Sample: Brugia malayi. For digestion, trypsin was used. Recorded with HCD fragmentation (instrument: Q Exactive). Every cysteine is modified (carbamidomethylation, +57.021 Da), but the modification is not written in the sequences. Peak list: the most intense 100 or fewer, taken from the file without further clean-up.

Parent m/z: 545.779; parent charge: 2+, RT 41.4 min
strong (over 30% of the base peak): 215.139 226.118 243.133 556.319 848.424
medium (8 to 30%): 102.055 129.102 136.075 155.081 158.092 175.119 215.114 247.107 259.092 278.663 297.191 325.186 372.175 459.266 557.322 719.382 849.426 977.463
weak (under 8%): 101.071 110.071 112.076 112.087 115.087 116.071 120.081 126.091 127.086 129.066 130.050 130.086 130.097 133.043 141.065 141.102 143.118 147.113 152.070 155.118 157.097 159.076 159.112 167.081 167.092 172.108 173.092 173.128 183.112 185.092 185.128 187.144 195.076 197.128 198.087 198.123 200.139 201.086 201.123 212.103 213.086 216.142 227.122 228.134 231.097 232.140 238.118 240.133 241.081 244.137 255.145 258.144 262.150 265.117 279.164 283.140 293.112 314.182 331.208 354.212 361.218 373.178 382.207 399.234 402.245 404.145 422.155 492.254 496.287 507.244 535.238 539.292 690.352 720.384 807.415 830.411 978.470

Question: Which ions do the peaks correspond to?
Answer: 175.119 y1, 232.140 y2, 331.208 y3, 402.245 y4, 459.266 y5, 556.319 y6, 278.663 y6^2, 719.382 y7, 848.424 y8, 977.463 y9, 243.133 b2, 372.175 b3, 535.238 b4, 158.092 y1-NH3, 215.114 y2-NH3, 314.182 y3-NH3, 539.292 y6-NH3, 830.411 y8-H2O, 215.139 a2, 507.244 a4, 101.071 internal GA-CO, 127.086 internal PG-CO, 129.066 internal GA, 129.102 internal VG-CO, 155.081 internal PG, 157.097 internal VG, 226.118 internal PGA, 228.134 internal GAV, 231.097 internal EE-CO, 241.081 internal EE-H2O, 259.092 internal EE, 265.117 internal EY-CO, 293.112 internal EY, 325.186 internal PGAV, 382.207 internal PGAVG, 404.145 internal EEY-H2O, 422.155 internal EEY, 102.055 imm(E), 112.087 imm(R-NH3), 136.075 imm(Y), 216.142 a2 iso1, 227.122 internal PGA iso1, 244.137 b2 iso1, 279.164 y6^2 iso1, 373.178 b3 iso1, 557.322 y6 iso1, 720.384 y7 iso1, 849.426 y8 iso1, 978.470 y9 iso1

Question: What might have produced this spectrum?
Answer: IEEYPGAVGR
Posterior probability: 99%
Lower-ranked matches: none close

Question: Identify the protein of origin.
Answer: Dolichyl-diphosphooligosaccharide--protein glycosyltransferase 48 kDa subunit (Bma-ostb-1, A0A0J9Y925), residues 212 to 221.

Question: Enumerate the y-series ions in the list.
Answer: y1, y2, y3, y4, y5, y6, y7, y8 and y9.

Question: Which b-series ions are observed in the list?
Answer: b2, b3 and b4.

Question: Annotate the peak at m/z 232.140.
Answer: The identity of the m/z 232.140 peak is y2: the last 2 residues (GR), charge 1+.